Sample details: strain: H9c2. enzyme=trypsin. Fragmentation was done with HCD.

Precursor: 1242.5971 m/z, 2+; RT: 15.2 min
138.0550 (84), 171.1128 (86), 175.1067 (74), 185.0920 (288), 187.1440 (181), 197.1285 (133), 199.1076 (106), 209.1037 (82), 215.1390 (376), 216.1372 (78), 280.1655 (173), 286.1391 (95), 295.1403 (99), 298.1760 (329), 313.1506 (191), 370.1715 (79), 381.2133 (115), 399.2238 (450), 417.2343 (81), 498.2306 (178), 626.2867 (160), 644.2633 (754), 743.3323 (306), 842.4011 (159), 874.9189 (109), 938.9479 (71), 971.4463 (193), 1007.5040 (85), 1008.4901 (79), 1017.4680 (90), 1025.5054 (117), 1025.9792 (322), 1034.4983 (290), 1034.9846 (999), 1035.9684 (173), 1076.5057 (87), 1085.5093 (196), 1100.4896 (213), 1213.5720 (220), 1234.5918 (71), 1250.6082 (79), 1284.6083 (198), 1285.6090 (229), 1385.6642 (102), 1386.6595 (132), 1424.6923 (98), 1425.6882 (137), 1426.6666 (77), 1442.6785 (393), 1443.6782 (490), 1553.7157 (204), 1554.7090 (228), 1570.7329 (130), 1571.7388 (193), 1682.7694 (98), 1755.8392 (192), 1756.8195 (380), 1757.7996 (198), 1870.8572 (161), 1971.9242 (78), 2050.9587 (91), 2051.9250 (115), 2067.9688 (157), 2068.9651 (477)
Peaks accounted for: 644.2633 y6, 743.3323 y7, 842.4011 y8, 971.4463 y9, 1100.4896 y10, 1213.5720 y11, 1284.6083 y12, 1385.6642 y13, 1442.6785 y14, 1570.7329 y15, 1755.8392 y17, 2067.9688 y20, 1034.4983 y20^2, 215.1390 b2, 417.2343 b4, 1553.7157 y15-17, 2050.9587 y20-17, 1025.9792 y20-17^2, 1076.5057 y21-17^2, 197.1285 b2-18, 298.1760 b3-18, 399.2238 b4-18, 1025.5054 b10-17, 187.1440 a2, 171.1128 int TP-28, 199.1076 int TP, 209.1037 int HA, 295.1403 int PTN-18, 313.1506 int PTN, 370.1715 int PTNG, 498.2306 int PTNGQ, 626.2867 int PTNGQQ, 1285.6090 y12 13C, 1386.6595 y13 13C, 1443.6782 y14 13C, 1554.7090 y15-17 13C, 1571.7388 y15 13C
Top candidate: ITTTPTNGQQGTALEEVVHADQSS
Probability correct: 99%
Modified residues: none
Calculated mass: 2483.1776 Da
Precursor mass error: +0.8 ppm
Explained intensity: 63%
Bonds covered: 13 of 23
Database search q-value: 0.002
Order not shown by the fragments: I1-T2, P5-N7, G8-Q9, H19-S24